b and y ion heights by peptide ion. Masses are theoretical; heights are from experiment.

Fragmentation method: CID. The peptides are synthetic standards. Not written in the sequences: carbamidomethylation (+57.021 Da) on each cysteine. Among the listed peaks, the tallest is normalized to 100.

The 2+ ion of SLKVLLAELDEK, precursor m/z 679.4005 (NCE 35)
276.155	15	y2
329.218	7	b3
391.182	7	y3
409.219	1	y7²⁺
428.287	46	b4
504.266	15	y4
515.295	1	y9²⁺
541.371	30	b5
579.342	64	y10²⁺
633.309	23	y5
635.884	5	y11²⁺
654.455	38	b6
704.346	50	y6
725.492	15	b7
817.430	51	y7
854.535	9	b8
930.514	100	y8
967.619	10	b9
1029.583	72	y9
1082.646	28	b10
1157.678	8	y10
1211.688	9	b11

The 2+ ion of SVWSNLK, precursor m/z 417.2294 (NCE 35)
187.108	28	b2
324.179	7	y5²⁺
373.187	3	b3
374.240	1	y3
461.272	6	y4
647.351	100	y5

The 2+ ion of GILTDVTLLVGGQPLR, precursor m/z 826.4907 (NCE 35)
385.256	29	y3
500.271	3	b5
513.314	13	y4
527.324	3	y10²⁺
570.336	37	y5
599.340	7	b6
627.357	100	y6
634.372	2	y12²⁺
684.896	2	y13²⁺
700.388	7	b7
726.426	50	y7
741.438	17	y14²⁺
797.980	15	y15²⁺
813.472	17	b8
839.510	37	y8
926.556	29	b9
952.594	16	y9
1025.624	43	b10
1053.641	28	y10
1082.646	19	b11
1139.667	10	b12
1152.710	7	y11
1267.737	39	y12
1368.785	2	y13
1477.862	6	b15

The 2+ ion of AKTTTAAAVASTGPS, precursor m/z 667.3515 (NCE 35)
203.103	17	y2
260.124	13	y3
301.187	1	b3
361.172	14	y4
402.235	5	b4
408.235	1	b9²⁺
443.753	2	b10²⁺
448.204	25	y5
487.269	3	b11²⁺
503.282	7	b5
519.241	69	y6
566.304	6	b13²⁺
574.320	20	b6
614.830	14	b14²⁺
618.309	52	y7
631.833	4	y14²⁺
645.357	27	b7
689.346	24	y8
716.394	44	b8
760.384	19	y9
815.462	100	b9
831.421	10	y10
886.499	45	b10
932.468	3	y11
973.531	18	b11
1033.516	5	y12
1074.579	20	b12
1131.600	42	b13

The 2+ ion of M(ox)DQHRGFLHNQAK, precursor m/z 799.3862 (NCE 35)
460.251	10	y4
597.310	19	y5
604.326	10	y10²⁺
626.786	10	b10²⁺
668.355	100	y11²⁺
684.288	10	b5
690.815	57	b11²⁺
710.394	10	y6
726.333	57	b12²⁺
741.310	5	b6
888.378	14	b7
914.484	14	y8
1001.462	19	b8
1070.585	10	y9
1138.521	19	b9